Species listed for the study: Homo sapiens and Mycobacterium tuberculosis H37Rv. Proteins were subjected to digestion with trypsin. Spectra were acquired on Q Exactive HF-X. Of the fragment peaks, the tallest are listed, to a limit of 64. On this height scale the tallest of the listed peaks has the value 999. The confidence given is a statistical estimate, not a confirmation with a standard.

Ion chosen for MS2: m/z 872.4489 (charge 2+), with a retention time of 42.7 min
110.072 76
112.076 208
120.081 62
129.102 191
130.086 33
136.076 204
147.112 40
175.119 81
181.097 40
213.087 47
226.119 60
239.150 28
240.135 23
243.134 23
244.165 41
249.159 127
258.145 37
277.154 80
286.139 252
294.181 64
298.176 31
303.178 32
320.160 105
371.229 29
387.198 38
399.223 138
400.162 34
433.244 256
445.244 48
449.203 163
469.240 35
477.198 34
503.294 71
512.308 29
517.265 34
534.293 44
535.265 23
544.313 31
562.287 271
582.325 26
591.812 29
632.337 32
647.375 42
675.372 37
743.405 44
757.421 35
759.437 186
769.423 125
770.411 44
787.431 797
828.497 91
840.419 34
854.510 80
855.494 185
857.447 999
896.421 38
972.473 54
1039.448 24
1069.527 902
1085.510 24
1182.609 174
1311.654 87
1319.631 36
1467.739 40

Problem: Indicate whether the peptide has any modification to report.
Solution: Yes. The peptide carries the following: formylation on K3.

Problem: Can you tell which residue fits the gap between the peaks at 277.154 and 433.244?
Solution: Difference 156.090, in line with lysine (K) with formylation (residue mass 156.090).

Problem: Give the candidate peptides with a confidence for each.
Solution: LYK(+27.99)ELPDPQESIQR 90%

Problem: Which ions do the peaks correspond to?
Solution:
* 175.119 = y(1)+
* 303.178 = y(2)+
* 503.294 = y(4)+
* 632.337 = y(5)+
* 857.447 = y(7)+
* 972.473 = y(8)+
* 1069.527 = y(9)+
* 535.265 = y(9)++
* 1182.609 = y(10)+
* 591.812 = y(10)++
* 1311.654 = y(11)+
* 1467.739 = y(12)+
* 277.154 = b(2)+
* 433.244 = b(3)+
* 562.287 = b(4)+
* 675.372 = b(5)+
* 840.419 = y(7)-NH3+
* 249.159 = a(2)+
* 534.293 = a(4)+
* 647.375 = a(5)+
* 213.087 = int. PD
* 226.119 = int. PQ
* 243.134 = int. EL
* 258.145 = int. K(+27.99)E-CO
* 286.139 = int. K(+27.99)E
* 320.160 = int. YK(+27.99)
* 399.223 = int. K(+27.99)EL
* 449.203 = int. YK(+27.99)E
* 136.076 = imm Y

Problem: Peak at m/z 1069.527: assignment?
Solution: m/z 1069.527 represents y(9)+, namely the last 9 residues (PDPQESIQR), charge 1+.

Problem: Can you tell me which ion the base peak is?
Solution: m/z 857.447 is due to y(7)+, that is, the last 7 residues (PQESIQR), charge 1+.

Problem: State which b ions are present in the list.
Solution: b2, b3, b4 and b5.

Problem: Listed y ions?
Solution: y1, y2, y4, y5, y7, y8, y9, y10, y11 and y12.